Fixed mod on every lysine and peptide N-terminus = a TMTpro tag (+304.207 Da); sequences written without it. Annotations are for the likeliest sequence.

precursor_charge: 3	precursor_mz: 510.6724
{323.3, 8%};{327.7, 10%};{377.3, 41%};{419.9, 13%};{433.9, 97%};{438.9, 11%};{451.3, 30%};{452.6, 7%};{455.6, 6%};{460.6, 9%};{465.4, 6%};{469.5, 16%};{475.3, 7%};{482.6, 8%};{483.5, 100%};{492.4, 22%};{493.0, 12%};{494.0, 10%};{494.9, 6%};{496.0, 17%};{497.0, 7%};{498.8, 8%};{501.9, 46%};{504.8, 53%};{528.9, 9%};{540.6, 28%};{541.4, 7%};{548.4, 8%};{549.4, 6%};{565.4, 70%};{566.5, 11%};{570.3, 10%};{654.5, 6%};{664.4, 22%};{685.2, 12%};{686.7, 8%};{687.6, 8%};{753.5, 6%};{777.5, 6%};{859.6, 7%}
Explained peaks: y1 +K at 451.3 | y2 +N at 565.4 | y3 +V at 664.4 | y4 +L at 777.5 | y5^2 +V at 438.9 | b3 +HLV at 654.5 | b3^2 at 327.7 | b4 +V at 753.5 | b4^2 at 377.3 | b5^2 +L at 433.9 | b6^2 +V at 483.5 | b7^2 +N at 540.6 | y2-NH3 at 548.4 | precursor-H2O^3 at 504.8 | y2+i at 566.5
Proposed sequence: HLVVLVNK (98%)
Molecular formula: C59[13C]14H126N14[15N]4O16; Monoisotopic mass: 1528.9950 Da; Precursor error: +0.2 ppm; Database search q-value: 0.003; Source protein: Elongation factor 1 alpha-like factor (eRF3, P91944); Position in protein: 335-342; Taxon: Drosophila melanogaster

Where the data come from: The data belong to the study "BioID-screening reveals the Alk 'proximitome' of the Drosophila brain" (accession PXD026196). Organism: Drosophila melanogaster. Conditions of this sample: material: larval brain; extract: streptavidin pull-down of biotinylated proteins. Enzyme used for proteolysis: trypsin. Instrument: Orbitrap Fusion Lumos, CID. Fragments were measured at unit resolution, so match them within 0.5 m/z.